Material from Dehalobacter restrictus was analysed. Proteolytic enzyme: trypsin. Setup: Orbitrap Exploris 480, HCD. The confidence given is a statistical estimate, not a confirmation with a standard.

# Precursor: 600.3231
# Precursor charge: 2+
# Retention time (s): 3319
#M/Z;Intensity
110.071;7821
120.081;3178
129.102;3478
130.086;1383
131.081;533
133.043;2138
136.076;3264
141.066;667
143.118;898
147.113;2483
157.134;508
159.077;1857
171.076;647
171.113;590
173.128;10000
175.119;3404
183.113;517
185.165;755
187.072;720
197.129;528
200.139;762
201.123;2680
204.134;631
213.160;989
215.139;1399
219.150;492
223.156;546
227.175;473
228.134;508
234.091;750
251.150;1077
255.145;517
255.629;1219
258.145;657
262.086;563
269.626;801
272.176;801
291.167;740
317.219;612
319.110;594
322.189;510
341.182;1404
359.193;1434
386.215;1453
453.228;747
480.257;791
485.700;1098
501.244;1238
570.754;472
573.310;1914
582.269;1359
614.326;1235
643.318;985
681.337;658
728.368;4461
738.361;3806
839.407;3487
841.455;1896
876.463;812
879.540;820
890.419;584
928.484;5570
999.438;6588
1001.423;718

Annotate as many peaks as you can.
175.12 = y1; 386.22 = y3; 501.24 = y4; 614.33 = y5; 728.37 = y6; 841.46 = y7; 159.08 = b2; 359.19 = b4; 255.15 = y2-NH3; 141.07 = b2-H2O; 341.18 = b4-H2O; 131.08 = a2; 258.15 = internal GIS

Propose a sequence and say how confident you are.
TGISINIDNPR [99%]
Probable second peptide in the scan: TVC(+57.02)TGVEMFR [z=2] - 201.12 = b2; 322.19 = y2; 453.23 = y3; 582.27 = y4; 681.34 = y5; 738.36 = y6; 839.41 = y7; 999.44 = y8